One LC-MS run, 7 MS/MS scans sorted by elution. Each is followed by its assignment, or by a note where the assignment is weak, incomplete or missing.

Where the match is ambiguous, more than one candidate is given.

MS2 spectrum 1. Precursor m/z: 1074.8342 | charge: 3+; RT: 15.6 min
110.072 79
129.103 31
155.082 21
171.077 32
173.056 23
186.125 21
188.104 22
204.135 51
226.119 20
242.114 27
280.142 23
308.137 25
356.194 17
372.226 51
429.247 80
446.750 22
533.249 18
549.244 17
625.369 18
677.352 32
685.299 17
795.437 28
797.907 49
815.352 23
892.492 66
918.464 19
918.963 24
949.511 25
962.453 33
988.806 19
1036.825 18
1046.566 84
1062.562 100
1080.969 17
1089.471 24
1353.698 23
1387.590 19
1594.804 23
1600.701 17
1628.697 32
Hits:
1) DGSP[+15.9949]GGKGDRGENGSP[+15.9949]GAP[+15.9949]GAPGHP[+15.9949]GPP[+15.9949]GPVGPAGK - 35%
2) another sequence or form - 65%
Annotation: 204.14 y(2); 372.23 y(4); 429.25 y(5); 625.37 y(7); 795.44 y(9); 892.49 y(10); 446.75 y(10)(2+); 949.51 y(11); 1062.56 y(12); 1353.70 y(15); 677.35 y(15)(2+); 1594.80 y(18); 797.91 y(18)(2+); 918.46 y(21)(2+); 173.06 b(2); 1387.59 b(15); 1628.70 b(18); 1080.97 b(24)(2+); 129.10 y(1)-H2O; 186.13 y(2)-H2O; 685.30 b(15)-H2O(2+); 1600.70 a(18); 155.08 internal-PG; 171.08 internal-P[+15.9949]G; 226.12 internal-GAP; 242.11 internal-P[+15.9949]GA; 308.14 internal-GHP[+15.9949]; 356.19 internal-P[+15.9949]GGK; 533.25 internal-P[+15.9949]GAPGH; 110.07 imm. H; 918.96 y(21)(2+) isotope

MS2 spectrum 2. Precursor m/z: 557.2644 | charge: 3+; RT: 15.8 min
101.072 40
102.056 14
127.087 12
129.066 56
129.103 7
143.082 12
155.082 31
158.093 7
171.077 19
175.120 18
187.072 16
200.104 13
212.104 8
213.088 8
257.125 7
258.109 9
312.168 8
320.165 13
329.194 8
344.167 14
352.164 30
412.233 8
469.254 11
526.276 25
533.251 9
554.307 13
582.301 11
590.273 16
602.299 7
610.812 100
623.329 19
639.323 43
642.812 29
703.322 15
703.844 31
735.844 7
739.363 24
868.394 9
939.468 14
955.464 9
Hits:
1) GAAGEPGRDGVP[+15.9949]GGP[+15.9949]GMR - 70%
2) another sequence or form - 30%
Annotation: 175.12 y(1); 533.25 y(5); 590.27 y(6); 703.32 y(7); 352.16 y(7)(2+); 642.81 y(13)(2+); 735.84 y(15)(2+); 129.07 b(2); 200.10 b(3); 257.13 b(4); 868.39 b(10); 158.09 y(1)-NH3; 101.07 a(2); 258.11 internal-AGE; 582.30 internal-PGRDGV; 102.06 imm. E

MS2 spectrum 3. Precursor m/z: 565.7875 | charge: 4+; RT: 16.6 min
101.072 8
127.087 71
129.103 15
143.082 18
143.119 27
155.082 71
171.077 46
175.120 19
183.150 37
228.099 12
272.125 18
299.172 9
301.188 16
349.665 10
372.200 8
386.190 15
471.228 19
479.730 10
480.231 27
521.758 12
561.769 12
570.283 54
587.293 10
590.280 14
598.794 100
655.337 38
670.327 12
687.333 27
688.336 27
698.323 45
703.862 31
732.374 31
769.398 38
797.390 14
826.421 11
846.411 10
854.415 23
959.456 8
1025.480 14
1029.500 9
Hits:
1) GARGEP[+15.9949]GGVGPIGPP[+15.9949]GERGAP[+15.9949]GNR - 40%
2) another sequence or form - 60%
Annotation: 175.12 y(1); 587.29 y(6); 372.20 y(7)(2+); 521.76 y(10)(2+); 570.28 y(11)(2+); 598.79 y(12)(2+); 655.34 y(13)(2+); 703.86 y(14)(2+); 732.37 y(15)(2+); 471.23 b(5); 698.32 b(8); 349.67 b(8)(2+); 797.39 b(9); 854.42 b(10); 1025.48 y(10)-NH3; 561.77 y(11)-NH3(2+); 590.28 y(12)-NH3(2+); 101.07 a(2); 670.33 a(8); 769.40 a(9); 826.42 a(10); 127.09 internal-GP-CO; 143.08 internal-P[+15.9949]G-CO; 155.08 internal-GP; 171.08 internal-P[+15.9949]G; 228.10 internal-P[+15.9949]GG

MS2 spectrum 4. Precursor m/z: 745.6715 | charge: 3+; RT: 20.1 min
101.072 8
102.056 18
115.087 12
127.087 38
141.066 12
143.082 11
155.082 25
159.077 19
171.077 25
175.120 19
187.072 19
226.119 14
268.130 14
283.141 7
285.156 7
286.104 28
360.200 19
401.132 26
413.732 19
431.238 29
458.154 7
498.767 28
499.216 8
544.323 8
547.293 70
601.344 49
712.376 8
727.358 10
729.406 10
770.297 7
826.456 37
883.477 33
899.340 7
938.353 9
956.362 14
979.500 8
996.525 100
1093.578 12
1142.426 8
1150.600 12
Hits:
1) GEP[+15.9949]GDDGPSGAEGPP[+15.9949]GPQGLAGQR - 60%
2) another sequence or form - 40%
Annotation: 175.12 y(1); 360.20 y(3); 431.24 y(4); 544.32 y(5); 601.34 y(6); 729.41 y(7); 826.46 y(8); 413.73 y(8)(2+); 883.48 y(9); 996.53 y(10); 498.77 y(10)(2+); 1093.58 y(11); 547.29 y(11)(2+); 1150.60 y(12); 187.07 b(2); 956.36 b(11); 1142.43 b(13); 712.38 y(7)-NH3; 979.50 y(10)-NH3; 938.35 b(11)-H2O; 159.08 a(2); 127.09 internal-GP-CO; 143.08 internal-P[+15.9949]G-CO; 155.08 internal-GP; 171.08 internal-P[+15.9949]G; 226.12 internal-PQ; 268.13 internal-GPP[+15.9949]; 283.14 internal-GPQ; 286.10 internal-P[+15.9949]GD; 401.13 internal-P[+15.9949]GDD; 458.15 internal-P[+15.9949]GDDG; 499.22 internal-PSGAEG; 101.07 imm. Q; 102.06 imm. E

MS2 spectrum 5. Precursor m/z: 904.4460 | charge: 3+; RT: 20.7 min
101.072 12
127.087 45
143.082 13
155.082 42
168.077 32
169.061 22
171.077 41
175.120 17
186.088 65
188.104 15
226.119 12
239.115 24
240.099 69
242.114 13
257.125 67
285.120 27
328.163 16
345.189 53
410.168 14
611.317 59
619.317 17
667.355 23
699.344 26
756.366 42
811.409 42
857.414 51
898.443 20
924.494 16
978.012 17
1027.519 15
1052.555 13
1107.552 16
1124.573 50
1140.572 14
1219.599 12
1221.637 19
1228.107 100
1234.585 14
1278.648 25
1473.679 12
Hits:
1) QGAP[+15.9949]GASGDRGPP[+15.9949]GPVGPPGLTGPAGEP[+15.9949]GR - 35%
2) another sequence or form - 65%
Annotation: 175.12 y(1); 345.19 y(3); 699.34 y(7); 756.37 y(8); 857.41 y(9); 1027.52 y(11); 1124.57 y(12); 1221.64 y(13); 611.32 y(13)(2+); 1278.65 y(14); 978.01 y(21)(2+); 1107.55 y(24)(2+); 1228.11 y(27)(2+); 186.09 b(2); 257.13 b(3); 328.16 y(3)-NH3; 1219.60 y(27)-NH3(2+); 168.08 b(2)-H2O; 169.06 b(2)-NH3; 239.12 b(3)-H2O; 240.10 b(3)-NH3; 410.17 b(5)-NH3; 1473.68 b(17)-NH3; 101.07 a(1); 898.44 prec-H2O(3+); 127.09 internal-GP-CO; 143.08 internal-P[+15.9949]G-CO; 155.08 internal-GP; 171.08 internal-P[+15.9949]G; 226.12 internal-GPA; 242.11 internal-GAP[+15.9949]

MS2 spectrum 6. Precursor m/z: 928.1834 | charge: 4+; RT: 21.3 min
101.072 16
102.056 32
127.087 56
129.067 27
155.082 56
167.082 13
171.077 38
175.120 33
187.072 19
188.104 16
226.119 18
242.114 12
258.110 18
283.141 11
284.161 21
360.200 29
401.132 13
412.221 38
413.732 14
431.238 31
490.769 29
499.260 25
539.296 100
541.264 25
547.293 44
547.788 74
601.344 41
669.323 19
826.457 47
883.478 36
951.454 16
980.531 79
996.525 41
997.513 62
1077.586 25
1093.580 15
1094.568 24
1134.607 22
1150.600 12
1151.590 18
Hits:
1) AGEP[+15.9949]GLQGPAGPP[+15.9949]GEKGEP[+15.9949]GDDGPSGAEGPP[+15.9949]GPQGLAGQR - 15%
2) AGEP[+15.9949]GLQGPAGP[+15.9949]P[+15.9949]GEKGEP[+15.9949]GDDGPSGAEGPPGPQGLAGQR - 5%
3) AGEP[+15.9949]GLQGPAGPP[+15.9949]GEKGEP[+15.9949]GDDGP[+15.9949]SGAEGPPGPQGLAGQR - 5%
4) AGEP[+15.9949]GLQGPAGPP[+15.9949]GEKGEP[+15.9949]GDDGPSGAEGP[+15.9949]PGPQGLAGQR - 5%
5) another sequence or form - 70%
Annotation (first sequence): 175.12 y(1); 360.20 y(3); 431.24 y(4); 601.34 y(6); 826.46 y(8); 413.73 y(8)(2+); 883.48 y(9); 996.53 y(10); 1093.58 y(11); 547.29 y(11)(2+); 1150.60 y(12); 129.07 b(2); 258.11 b(3); 541.26 b(6); 669.32 b(7); 951.45 b(11); 101.07 a(2); 226.12 internal-GPA; 242.11 internal-GPS; 283.14 internal-QGP; 284.16 internal-P[+15.9949]GL; 401.13 internal-P[+15.9949]GDD; 412.22 internal-P[+15.9949]GLQ; 102.06 imm. E

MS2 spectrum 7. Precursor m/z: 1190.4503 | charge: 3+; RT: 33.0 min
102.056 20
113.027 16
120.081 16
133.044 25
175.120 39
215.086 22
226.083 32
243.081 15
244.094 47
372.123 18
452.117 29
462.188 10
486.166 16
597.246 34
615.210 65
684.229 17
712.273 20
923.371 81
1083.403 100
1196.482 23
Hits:
1) C[+39.9949]VENEC[+57.0215]VC[+57.0215]DEGFTGEDC[+57.0215]SELIC[+57.0215]PNDC[+57.0215]FDR - 40%
2) another sequence or form - 60%
Annotation: 175.12 y(1); 597.25 y(4); 712.27 y(5); 923.37 y(7); 462.19 y(7)(2+); 1083.40 y(8); 1196.48 y(9); 243.08 b(2); 372.12 b(3); 486.17 b(4); 615.21 b(5); 215.09 a(2); 226.08 internal-EN-H2O; 244.09 internal-EN; 102.06 imm. E; 120.08 imm. F; 133.04 imm. C(cam)

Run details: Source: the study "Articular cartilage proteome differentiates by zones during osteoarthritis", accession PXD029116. This sample is of Homo sapiens origin. Experimental condition: material: articular cartilage; extract: superficial zone. Peptides were produced with trypsin as the protease. Recorded on Q Exactive.